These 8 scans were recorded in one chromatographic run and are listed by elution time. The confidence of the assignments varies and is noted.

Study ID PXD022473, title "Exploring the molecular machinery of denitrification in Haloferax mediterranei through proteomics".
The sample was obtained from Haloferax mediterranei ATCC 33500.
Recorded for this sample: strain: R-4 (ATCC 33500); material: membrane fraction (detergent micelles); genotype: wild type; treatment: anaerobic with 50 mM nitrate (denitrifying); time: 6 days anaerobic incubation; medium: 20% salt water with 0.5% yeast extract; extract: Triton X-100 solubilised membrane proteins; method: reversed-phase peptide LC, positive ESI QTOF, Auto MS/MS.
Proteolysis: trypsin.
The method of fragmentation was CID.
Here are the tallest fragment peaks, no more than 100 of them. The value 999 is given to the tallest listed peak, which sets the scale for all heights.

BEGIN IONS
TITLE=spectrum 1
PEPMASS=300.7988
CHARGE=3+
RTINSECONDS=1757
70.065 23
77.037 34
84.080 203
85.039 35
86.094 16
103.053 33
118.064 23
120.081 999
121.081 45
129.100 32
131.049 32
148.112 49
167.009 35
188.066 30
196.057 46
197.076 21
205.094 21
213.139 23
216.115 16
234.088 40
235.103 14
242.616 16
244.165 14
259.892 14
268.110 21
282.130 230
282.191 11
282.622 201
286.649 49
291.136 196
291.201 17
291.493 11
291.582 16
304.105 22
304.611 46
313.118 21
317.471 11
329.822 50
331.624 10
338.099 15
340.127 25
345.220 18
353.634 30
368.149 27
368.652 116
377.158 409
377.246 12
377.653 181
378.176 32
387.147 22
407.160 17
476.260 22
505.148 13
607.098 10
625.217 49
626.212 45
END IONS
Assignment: none found
Precursor neutral mass: 899.375 Da

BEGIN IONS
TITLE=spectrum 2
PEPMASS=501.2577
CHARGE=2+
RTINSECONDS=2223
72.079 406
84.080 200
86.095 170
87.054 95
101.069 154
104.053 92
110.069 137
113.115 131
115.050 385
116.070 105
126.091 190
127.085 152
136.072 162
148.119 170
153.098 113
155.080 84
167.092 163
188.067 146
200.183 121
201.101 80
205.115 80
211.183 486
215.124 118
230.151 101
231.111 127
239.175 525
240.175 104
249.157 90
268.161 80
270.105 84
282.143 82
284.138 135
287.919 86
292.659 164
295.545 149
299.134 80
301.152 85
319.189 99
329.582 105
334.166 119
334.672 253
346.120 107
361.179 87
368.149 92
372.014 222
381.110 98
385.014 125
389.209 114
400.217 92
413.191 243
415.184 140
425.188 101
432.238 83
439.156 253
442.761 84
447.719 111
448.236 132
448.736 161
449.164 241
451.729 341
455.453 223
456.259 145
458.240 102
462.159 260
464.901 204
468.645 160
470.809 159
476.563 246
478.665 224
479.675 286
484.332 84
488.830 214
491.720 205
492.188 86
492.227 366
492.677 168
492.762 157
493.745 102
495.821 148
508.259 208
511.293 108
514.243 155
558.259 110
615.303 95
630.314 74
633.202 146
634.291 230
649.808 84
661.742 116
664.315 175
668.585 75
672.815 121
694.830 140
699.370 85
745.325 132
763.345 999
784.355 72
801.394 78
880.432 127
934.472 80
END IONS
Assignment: no confident match
Precursor neutral mass: 1000.501 Da

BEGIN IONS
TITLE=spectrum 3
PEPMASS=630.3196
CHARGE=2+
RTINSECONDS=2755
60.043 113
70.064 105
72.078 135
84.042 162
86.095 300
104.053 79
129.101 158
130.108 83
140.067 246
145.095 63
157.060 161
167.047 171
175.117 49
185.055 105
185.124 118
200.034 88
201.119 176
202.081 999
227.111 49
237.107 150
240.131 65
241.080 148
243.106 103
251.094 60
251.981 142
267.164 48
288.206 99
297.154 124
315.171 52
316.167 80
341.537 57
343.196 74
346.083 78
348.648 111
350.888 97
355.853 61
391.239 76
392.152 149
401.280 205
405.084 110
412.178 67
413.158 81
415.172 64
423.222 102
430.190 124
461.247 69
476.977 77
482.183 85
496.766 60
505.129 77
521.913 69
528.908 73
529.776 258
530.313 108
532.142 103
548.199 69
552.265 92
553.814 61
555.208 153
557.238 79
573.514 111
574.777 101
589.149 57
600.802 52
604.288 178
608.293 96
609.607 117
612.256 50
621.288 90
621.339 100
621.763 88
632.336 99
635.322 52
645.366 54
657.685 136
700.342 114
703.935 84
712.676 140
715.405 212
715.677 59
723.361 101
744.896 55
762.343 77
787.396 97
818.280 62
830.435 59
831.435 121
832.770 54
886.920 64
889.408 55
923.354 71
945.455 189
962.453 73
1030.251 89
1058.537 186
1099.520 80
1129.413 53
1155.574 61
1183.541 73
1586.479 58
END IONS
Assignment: SNLDDANEIIR
Match probability: 99%
Modifications: none
Precursor mass error: +7.4 ppm
Backbone bonds with an ion: 7 of 10
Protein match: ABC transporter substrate-binding protein (oppA, I3R270)
Precursor neutral mass: 1258.625 Da
Peak labels:
* 60.043 = imm(S)
* 86.095 = imm(L/I)
* 175.117 = y1+
* 185.055 = b2-NH3+
* 202.081 = b2+
* 288.206 = y2+
* 297.154 = b3-H2O+
* 315.171 = b3+
* 401.280 = y3+
* 412.178 = b4-H2O+
* 413.158 = b4-NH3+
* 430.190 = b4+
* 529.776 = y9++
* 715.405 = y6+
* 830.435 = y7+
* 945.455 = y8+
* 1058.537 = y9+
* 1155.574 = y10-NH3+

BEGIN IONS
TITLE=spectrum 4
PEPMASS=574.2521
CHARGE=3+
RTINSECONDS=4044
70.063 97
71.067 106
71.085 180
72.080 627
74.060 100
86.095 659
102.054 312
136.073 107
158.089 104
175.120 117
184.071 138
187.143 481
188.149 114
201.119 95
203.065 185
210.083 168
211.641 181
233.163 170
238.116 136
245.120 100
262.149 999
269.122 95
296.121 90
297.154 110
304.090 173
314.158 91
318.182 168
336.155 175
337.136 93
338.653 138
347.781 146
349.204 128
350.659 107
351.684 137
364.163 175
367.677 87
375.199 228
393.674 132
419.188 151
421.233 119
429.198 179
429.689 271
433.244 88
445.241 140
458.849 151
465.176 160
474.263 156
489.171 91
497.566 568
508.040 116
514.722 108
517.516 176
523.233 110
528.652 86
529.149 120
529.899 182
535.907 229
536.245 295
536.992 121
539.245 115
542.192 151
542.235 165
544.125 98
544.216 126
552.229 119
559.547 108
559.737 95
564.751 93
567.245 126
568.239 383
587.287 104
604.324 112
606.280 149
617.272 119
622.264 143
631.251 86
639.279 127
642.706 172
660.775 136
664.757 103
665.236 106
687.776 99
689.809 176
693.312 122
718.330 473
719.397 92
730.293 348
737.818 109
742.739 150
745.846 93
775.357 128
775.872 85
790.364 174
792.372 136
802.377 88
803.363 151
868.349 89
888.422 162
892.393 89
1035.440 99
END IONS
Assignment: DDGLYVLDVSQTDSR + a calcium ion in place of two protons (+37.947 Da) (site open)
Match probability: 90%
Protein match: Small ribosomal subunit protein uS2 (rps2P, I3R899)
Precursor neutral mass: 1719.734 Da
Peak labels:
* 72.080 = imm(V)
* 74.060 = imm(T)
* 86.095 = imm(L/I)
* 136.073 = imm(Y)
* 158.089 = y1-NH3+
* 175.120 = y1+
* 203.065 = a2+
* 245.120 = y2-NH3+
* 262.149 = y2+
* 338.653 = y6-NH3++
* 433.244 = GLYV internal
* 535.907 = y14+++
* 536.245 = y14+++ iso1
* 568.239 = p-H2O+++
* 606.280 = y5+
* 660.775 = y11++
* 693.312 = y6+
* 745.846 = y13++
* 775.357 = y7-NH3+
* 792.372 = y7+
* 803.363 = y14++

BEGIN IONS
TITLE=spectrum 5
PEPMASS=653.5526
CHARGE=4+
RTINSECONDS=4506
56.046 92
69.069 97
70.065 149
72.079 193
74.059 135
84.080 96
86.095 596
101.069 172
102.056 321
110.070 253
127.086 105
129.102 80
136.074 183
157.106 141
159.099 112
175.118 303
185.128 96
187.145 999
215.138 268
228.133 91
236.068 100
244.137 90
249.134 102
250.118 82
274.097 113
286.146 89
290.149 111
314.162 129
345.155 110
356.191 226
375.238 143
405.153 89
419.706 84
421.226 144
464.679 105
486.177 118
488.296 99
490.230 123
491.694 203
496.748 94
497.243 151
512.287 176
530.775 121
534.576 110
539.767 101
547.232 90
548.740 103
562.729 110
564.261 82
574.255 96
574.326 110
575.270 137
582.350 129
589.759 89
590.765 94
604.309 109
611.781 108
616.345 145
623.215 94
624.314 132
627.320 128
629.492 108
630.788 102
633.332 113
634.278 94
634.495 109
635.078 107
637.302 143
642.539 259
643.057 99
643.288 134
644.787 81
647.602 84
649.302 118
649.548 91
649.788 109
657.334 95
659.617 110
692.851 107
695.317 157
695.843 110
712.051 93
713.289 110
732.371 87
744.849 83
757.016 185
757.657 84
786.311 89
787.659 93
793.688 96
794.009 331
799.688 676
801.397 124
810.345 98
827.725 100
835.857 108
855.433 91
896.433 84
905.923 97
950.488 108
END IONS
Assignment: TLEDEDVGIIVMHEHDLDHLSR + a calcium ion in place of two protons (+37.947 Da) (site open)
Match probability: 90%
Protein match: A-type ATP synthase subunit F (atpF, I3R1D0)
Precursor neutral mass: 2610.181 Da
Peak labels:
* 72.079 = imm(V)
* 74.059 = a1+
* 86.095 = imm(L/I)
* 102.056 = imm(E)
* 110.070 = imm(H)
* 157.106 = y1-H2O+
* 175.118 = y1+
* 187.145 = a2+
* 215.138 = b2+
* 244.137 = y2-H2O+
* 314.162 = y5++
* 375.238 = y3+
* 419.706 = y7-NH3++
* 496.748 = y8++
* 512.287 = y4+
* 624.314 = y16+++
* 627.320 = y5+
* 649.302 = p-NH3++++
* 649.548 = p-NH3++++ iso1
* 695.317 = y11++
* 744.849 = y12++
* 799.688 = y20+++
* 801.397 = y13++
* 810.345 = b14++
* 855.433 = y7+

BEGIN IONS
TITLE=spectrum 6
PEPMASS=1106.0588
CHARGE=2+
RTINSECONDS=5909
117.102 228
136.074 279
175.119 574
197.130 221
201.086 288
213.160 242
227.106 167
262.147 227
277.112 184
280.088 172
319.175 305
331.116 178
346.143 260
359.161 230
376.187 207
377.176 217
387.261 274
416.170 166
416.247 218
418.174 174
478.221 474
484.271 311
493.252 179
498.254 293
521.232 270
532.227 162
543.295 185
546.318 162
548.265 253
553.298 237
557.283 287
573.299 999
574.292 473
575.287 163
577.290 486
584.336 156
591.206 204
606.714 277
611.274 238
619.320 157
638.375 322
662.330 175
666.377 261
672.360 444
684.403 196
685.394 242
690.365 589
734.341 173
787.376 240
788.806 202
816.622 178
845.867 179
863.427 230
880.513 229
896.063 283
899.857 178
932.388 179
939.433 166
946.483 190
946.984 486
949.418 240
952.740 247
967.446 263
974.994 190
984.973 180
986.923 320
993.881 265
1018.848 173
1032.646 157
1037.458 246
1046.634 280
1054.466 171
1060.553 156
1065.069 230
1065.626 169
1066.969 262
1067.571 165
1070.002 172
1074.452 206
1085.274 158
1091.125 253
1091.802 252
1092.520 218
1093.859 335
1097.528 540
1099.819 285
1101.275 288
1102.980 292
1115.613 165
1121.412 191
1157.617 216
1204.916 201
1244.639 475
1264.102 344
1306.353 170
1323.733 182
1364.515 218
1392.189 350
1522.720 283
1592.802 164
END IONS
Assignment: TAADFLANYSPEQILVTS(fo)SR
Match probability: 70%
Other possibilities: TAADFLANYSPEQILVTSS(fo)R (20%)
These differ only in where the modification sits.
Protein match: Small ribosomal subunit protein uS2 (rps2P, I3R899)
Precursor neutral mass: 2210.103 Da
Peak labels for the leading candidate:
* 136.074 = imm(Y)
* 175.119 = y1+
* 262.147 = y2+
* 359.161 = b4+
* 376.187 = DFL internal
* 377.176 = y3+
* 478.221 = y4+
* 484.271 = EQIL internal
* 577.290 = y5+
* 619.320 = b6+
* 672.360 = y6-H2O+
* 690.365 = y6+
* 787.376 = b8-NH3+
* 949.418 = b9-H2O+
* 967.446 = b9+
* 1037.458 = b10-NH3+
* 1054.466 = b10+
* 1060.553 = y9+
* 1097.528 = p-NH3++
* 1157.617 = y10+
* 1244.639 = y11+
* 1592.802 = y14+

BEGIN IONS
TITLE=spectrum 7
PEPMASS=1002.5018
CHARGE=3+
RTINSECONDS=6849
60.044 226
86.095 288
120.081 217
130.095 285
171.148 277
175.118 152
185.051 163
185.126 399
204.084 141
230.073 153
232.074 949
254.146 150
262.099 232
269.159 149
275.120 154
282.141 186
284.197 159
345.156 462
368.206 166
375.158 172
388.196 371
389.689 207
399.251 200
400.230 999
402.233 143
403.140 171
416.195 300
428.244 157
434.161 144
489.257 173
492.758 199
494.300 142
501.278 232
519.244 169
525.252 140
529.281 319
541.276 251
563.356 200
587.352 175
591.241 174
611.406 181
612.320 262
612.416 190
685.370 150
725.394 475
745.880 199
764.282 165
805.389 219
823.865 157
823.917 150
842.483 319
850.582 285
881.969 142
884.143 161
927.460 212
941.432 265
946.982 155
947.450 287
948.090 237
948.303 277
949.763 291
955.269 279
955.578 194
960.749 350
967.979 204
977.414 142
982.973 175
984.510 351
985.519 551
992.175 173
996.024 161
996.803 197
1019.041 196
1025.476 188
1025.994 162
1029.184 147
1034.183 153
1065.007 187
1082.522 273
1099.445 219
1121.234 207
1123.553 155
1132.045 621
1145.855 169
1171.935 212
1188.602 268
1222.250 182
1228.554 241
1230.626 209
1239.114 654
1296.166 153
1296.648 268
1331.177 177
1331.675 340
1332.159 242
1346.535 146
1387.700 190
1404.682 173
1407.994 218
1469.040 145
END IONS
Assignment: AC(cam)IALTLVNDPDVLFLDEPTTGIDPAGR and a sodium ion in place of a proton (+21.982 Da), position not fixed by the fragments
Match probability: 90%
Protein match: ABC transporter ATP-binding protein (abcA, I3R3B0)
Precursor neutral mass: 3004.484 Da
Peak labels:
* 86.095 = imm(L/I)
* 120.081 = imm(F)
* 175.118 = y1+
* 204.084 = a2+
* 232.074 = b2+
* 345.156 = b3+
* 400.230 = y4+
* 416.195 = b4+
* 492.758 = y10++
* 529.281 = b5+
* 612.320 = b6-H2O+
* 685.370 = y7+
* 725.394 = b7-H2O+
* 842.483 = b8+
* 967.979 = y18++
* 984.510 = y10+
* 1025.476 = y19++
* 1082.522 = y20++
* 1123.553 = y21-NH3++
* 1132.045 = y21++
* 1188.602 = y22++
* 1239.114 = y23++
* 1331.177 = y25++
* 1331.675 = y25++ iso1
* 1387.700 = y26++
* 1404.682 = b13+

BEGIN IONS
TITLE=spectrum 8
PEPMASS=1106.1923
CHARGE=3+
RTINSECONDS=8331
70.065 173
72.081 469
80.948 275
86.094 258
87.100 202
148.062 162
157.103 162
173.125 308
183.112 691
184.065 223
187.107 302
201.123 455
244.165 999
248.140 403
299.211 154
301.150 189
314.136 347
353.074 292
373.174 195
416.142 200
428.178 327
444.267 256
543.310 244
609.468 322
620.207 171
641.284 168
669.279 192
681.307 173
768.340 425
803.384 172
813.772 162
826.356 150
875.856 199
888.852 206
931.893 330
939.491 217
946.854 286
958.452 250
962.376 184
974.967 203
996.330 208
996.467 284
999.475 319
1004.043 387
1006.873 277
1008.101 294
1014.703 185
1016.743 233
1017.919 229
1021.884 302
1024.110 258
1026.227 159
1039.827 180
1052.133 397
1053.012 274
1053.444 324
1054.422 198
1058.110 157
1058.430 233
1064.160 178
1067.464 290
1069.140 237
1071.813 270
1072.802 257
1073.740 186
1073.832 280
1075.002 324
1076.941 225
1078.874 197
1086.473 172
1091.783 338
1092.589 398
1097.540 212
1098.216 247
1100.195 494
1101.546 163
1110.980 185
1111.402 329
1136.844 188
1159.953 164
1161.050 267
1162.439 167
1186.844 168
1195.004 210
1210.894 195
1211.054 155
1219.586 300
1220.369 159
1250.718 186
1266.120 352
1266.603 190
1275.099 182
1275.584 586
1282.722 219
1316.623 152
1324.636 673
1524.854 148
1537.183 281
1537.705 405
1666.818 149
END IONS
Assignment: unassigned
Precursor neutral mass: 3315.555 Da